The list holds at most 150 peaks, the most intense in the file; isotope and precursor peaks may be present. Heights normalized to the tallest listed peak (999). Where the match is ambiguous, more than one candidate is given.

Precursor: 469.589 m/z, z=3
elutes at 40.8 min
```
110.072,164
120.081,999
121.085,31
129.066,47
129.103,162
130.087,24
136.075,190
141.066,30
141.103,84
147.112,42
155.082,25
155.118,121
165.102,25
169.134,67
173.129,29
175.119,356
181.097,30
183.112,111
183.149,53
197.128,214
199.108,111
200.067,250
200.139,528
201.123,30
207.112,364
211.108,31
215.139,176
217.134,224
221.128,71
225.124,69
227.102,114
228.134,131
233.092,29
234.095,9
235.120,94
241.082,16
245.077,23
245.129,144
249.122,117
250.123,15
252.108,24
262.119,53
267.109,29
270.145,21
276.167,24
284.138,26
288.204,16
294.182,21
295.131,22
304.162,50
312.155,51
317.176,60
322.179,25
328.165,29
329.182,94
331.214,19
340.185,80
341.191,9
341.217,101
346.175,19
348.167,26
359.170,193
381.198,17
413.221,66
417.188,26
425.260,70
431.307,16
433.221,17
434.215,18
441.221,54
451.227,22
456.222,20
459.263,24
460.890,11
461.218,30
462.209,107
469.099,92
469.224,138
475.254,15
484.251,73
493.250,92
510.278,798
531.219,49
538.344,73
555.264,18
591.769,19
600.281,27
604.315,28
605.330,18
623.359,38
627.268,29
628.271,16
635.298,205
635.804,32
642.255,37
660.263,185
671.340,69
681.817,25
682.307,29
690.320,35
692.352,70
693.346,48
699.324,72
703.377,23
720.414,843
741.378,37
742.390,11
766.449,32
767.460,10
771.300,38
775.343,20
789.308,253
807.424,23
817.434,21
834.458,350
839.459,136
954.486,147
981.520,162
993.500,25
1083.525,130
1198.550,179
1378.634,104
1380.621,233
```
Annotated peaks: 110.072 [Imm-H], 120.081 [Imm-F], 121.085 [Imm-F iso1], 175.119 [y1], 181.097 [internal TP-H2O], 197.128 [internal IT-H2O], 199.108 [internal TP], 200.139 [a2], 211.108 [b2-NH3], 215.139 [internal IT], 217.134 [internal PF-CO], 228.134 [b2], 235.120 [internal PH], 245.129 [internal PF], 262.119 [internal FN], 276.167 [y2], 312.155 [b3-NH3], 328.165 [internal TPF-H2O], 329.182 [b3], 346.175 [internal TPF], 359.170 [internal PFN], 413.221 [y3], 456.222 [internal PFNP], 459.263 [internal ITPF], 493.250 [y4-NH3], 510.278 [y4], 623.359 [y5], 720.414 [y6], 817.434 [y7-NH3], 834.458 [y7], 981.520 [y8]
Match: NITPFNPLPHTR
Match confidence: confident
Modifications: none
Elemental formula: C64H99N19O17
Calculated mass: 1405.7466 Da
Matched intensity: 51%
Bonds covered: 10 of 11
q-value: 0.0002
From protein: Pyruvate dehydrogenase E1 component subunit alpha (551103, A0A7M7H5K1)
Residues: 384-395
Species: Apis mellifera
Measured neutral mass: 1405.745 Da
Residues whose order the peaks leave open: N1-I2

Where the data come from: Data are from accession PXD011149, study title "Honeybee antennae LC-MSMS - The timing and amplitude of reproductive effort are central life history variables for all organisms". The sample under study is from Apis mellifera. Proteolysis was carried out with trypsin. Measurements were performed with Q Exactive as the instrument.